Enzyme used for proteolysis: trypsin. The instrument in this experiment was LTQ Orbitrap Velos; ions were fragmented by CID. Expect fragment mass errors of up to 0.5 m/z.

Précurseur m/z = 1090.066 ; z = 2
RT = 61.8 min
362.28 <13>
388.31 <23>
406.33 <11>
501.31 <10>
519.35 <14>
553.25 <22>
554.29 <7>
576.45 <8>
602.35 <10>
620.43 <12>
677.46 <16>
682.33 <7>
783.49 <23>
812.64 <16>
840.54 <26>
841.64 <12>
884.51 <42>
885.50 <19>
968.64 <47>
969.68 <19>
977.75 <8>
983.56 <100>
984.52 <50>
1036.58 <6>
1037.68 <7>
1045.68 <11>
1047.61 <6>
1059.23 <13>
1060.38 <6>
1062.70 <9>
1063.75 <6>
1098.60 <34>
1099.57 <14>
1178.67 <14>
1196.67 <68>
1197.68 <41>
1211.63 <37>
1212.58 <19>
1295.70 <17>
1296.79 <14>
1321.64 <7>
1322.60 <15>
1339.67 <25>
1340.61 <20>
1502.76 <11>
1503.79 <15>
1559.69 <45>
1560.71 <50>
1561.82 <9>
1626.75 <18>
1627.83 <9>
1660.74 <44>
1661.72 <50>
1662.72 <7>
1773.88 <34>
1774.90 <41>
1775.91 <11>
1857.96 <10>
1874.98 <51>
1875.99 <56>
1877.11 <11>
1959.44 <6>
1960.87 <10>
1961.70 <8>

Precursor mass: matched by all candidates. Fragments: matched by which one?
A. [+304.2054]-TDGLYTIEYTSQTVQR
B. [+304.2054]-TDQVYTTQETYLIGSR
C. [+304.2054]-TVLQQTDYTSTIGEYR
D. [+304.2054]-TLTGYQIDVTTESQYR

(D)

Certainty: firm
Identified fragments: b1 = 406.33, b2-H2O = 501.31, b2 = 519.35, y4 = 553.25, y4 M+1 = 554.29, b3-H2O = 602.35, b3 = 620.43, b4 = 677.46, y5 = 682.33, y6 = 783.49, a5 = 812.64, b5 = 840.54, b5 M+1 = 841.64, y7 = 884.51, y7 M+1 = 885.50, b6 = 968.64, b6 M+1 = 969.68, y8 = 983.56, y8 M+1 = 984.52, y9 = 1098.60, y9 M+1 = 1099.57, b8-H2O = 1178.67, b8 = 1196.67, b8 M+1 = 1197.68, y10 = 1211.63, y10 M+1 = 1212.58, b9 = 1295.70, b9 M+1 = 1296.79, y11-H2O = 1321.64, y11-NH3 = 1322.60, y11 = 1339.67, y11 M+1 = 1340.61, y12 = 1502.76, y13 = 1559.69, y13 M+1 = 1560.71, b12 = 1626.75, b12 M+1 = 1627.83, y14 = 1660.74, y14 M+1 = 1661.72, y15 = 1773.88, y15 M+1 = 1774.90